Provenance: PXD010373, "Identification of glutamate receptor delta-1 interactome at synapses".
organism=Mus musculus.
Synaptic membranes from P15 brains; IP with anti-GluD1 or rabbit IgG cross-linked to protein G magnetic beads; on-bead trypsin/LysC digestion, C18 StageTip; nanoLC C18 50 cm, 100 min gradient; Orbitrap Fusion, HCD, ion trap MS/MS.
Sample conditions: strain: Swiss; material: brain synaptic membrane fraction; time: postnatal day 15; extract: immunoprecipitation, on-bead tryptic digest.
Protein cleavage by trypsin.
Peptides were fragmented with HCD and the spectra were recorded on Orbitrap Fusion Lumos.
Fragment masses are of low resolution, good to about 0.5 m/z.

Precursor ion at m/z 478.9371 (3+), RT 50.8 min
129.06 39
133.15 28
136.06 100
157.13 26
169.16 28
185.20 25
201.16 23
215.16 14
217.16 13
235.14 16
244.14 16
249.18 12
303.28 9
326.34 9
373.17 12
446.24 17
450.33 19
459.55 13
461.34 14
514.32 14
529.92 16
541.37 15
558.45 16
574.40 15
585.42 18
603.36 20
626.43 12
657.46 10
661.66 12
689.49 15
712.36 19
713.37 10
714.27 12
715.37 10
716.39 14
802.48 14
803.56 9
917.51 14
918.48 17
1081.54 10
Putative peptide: IAGLYDLDKTLGR (99%)
Formula: C64H107N17O20
Precursor mass error: +1.1 ppm
Bond coverage: 7 of 12
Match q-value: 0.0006
Annotation: Y immonium 136.06, a2+ or y1-H2O+ 157.13, b2+ 185.20, y2-NH3+ 215.16, y4+ 446.24, y8-H2O++ 450.33, y8++ 459.55, y5+ 574.40, y12++ 661.66, y6+ 689.49, y7+ 802.48, y7+ isotope 803.56, y8+ 917.51